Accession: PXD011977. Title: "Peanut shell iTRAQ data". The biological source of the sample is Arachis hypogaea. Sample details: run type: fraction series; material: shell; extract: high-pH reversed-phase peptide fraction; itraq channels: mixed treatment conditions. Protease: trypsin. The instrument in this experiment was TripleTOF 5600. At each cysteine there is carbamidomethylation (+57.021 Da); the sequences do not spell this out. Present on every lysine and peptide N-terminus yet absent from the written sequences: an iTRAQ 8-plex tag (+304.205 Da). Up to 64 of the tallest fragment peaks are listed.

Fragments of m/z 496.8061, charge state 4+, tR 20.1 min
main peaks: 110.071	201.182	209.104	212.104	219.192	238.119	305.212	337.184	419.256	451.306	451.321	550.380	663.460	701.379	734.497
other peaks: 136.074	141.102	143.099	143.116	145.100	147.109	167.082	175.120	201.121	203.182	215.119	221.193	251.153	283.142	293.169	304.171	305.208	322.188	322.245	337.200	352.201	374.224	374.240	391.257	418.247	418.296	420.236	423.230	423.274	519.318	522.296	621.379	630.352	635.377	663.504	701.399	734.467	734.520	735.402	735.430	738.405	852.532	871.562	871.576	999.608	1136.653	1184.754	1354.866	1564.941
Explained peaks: y1+ = 451.321, y2+ = 550.380, y3+ = 663.460, y4+ = 734.497, y5+ = 871.562, y8+ = 1184.754, y10+ = 1354.866, b1+ = 419.256, b3+ = 630.352, b4+ = 701.379, a1+ = 391.257, internal-TLHA = 423.230, immonium H = 110.071, tag ion = 305.212
Call: NPNAVVTLHALVK
P(correct): 99%
Error: -6.9 ppm
Intensity explained: 43%
Bonds covered: 9 of 12
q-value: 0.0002
Observed mass: 1983.195 Da
Residues the ladder does not order: P2-N3, V6-L8